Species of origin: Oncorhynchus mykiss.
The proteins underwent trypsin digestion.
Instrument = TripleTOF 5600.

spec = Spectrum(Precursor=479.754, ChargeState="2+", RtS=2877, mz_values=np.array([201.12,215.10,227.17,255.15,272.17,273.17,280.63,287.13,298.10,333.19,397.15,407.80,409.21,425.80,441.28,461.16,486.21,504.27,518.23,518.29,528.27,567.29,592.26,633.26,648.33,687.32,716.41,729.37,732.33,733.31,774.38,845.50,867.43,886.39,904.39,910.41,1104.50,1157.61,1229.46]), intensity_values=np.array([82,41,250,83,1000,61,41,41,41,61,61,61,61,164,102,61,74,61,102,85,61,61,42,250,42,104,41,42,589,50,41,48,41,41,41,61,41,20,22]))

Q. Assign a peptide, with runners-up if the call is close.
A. LLVDMDPR
Posterior probability: 99%
Next best: none

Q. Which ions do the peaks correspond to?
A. 272.17 y2; 518.23 y4; 633.26 y5; 732.33 y6; 227.17 b2; 441.28 b4; 255.15 y2-17

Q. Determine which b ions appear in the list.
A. b2 and b4.

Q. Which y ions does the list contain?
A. y2, y4, y5 and y6.